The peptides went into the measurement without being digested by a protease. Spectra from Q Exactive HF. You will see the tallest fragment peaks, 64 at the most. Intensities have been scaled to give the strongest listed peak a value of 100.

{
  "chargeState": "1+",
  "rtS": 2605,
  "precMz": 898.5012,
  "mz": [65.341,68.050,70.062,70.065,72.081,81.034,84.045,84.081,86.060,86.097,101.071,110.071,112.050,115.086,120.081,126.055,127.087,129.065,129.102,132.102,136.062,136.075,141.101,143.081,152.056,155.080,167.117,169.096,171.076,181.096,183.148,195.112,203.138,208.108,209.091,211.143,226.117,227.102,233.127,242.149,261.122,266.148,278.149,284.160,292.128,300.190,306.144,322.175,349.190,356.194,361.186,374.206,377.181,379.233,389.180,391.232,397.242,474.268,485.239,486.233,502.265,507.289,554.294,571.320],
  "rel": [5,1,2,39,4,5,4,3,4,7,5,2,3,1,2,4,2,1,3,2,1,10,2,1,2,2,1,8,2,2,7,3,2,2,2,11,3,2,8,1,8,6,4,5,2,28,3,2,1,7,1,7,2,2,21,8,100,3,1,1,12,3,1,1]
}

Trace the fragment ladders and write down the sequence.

Precursor at m/z 898.5012 and 1+, hence neutral mass 897.494 Da.

y series from the C-terminal end, starting value H2O + H+ (19.018):
y1 132.102: +113.084 = L/I
y2 203.138: +71.036 = A
y3 300.190: +97.052 = P
y4 397.242: +97.052 = P
From the last y ion to the intact peptide (MH+): 501.26 = unidentified residues

b series | from N-terminus | start H+ (1.007):
b2 211.143: +210.136 = tentatively L/I + P, order unknown
b3 374.206: +163.063 = Y
b4 502.265: +128.059 = Q

The steps fix [210.136 Da]YQPPAL, where a mass stands for residues that they leave open. L is written for L/I.

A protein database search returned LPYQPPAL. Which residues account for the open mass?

- LP: calculated 210.137, observed 210.136
Calculated mass 897.496 Da; observed 897.494 Da.

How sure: 99%
Assignments:
- 70.065: immonium P
- 84.045: immonium Q-NH3
- 86.097: immonium L/I
- 101.071: immonium Q
- 132.102: y(1)
- 136.075: immonium Y
- 141.101: internal PA-CO
- 167.117: internal PP-CO
- 169.096: internal PA
- 183.148: a(2)
- 195.112: internal PP
- 203.138: y(2)
- 211.143: b(2)
- 226.117: internal QP
- 233.127: internal PY-CO
- 261.122: internal PY
- 266.148: internal PPA
- 292.128: internal YQ
- 300.190: y(3)
- 374.206: b(3)
- 379.233: y(4)-H2O
- 389.180: internal PYQ
- 397.242: y(4)
- 474.268: a(4)
- 485.239: b(4)-NH3
- 486.233: internal PYQP
- 502.265: b(4)